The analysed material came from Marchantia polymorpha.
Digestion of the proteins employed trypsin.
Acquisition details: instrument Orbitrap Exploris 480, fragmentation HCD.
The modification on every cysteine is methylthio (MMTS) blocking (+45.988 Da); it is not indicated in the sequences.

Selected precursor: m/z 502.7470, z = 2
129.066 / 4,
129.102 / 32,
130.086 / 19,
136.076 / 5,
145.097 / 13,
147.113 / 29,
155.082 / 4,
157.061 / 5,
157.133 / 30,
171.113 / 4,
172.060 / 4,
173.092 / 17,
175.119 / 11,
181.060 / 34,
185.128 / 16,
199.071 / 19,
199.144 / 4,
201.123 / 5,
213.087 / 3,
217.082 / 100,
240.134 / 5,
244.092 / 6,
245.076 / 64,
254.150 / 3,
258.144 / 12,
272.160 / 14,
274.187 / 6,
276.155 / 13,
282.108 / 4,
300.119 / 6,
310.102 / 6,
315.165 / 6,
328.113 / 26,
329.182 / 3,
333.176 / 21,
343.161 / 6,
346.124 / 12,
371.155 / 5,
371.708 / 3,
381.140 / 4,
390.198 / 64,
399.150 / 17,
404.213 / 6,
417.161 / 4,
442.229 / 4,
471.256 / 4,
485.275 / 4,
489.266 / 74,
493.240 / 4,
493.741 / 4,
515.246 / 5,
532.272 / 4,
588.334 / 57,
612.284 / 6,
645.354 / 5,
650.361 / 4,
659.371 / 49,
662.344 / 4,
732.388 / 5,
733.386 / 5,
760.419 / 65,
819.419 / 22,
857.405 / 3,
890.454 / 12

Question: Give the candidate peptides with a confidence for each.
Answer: DETAVVGGEK
Assignment confidence: very strong, 99%

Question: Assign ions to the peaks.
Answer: a2 217.08, y5 489.27, y8 760.42, y4 390.20, b2 245.08, y6 588.33, y7 659.37, y1-H2O 129.10, y1 147.11, b3-H2O 328.11, y3 333.18, y1-NH3 130.09, int TA 173.09, b4-H2O 399.15, int TA-CO 145.10, y2 276.16, b3 346.12, y2-H2O 258.14, y3-H2O 315.17, int VGGE 343.16, int GGE 244.09, b4 417.16, parent-H2O^2+ 493.74, y5-H2O 471.26, int VV 199.14, int TA-H2O 155.08, int AV 171.11, y8-H2O^2+ 371.71
Apparently also in the isolation window: IASSLQAADK [z=2] - b2 185.13, b3 272.16, y4 404.21, y5 532.27, y6 645.35, y7 732.39, y8 819.42, y9 890.45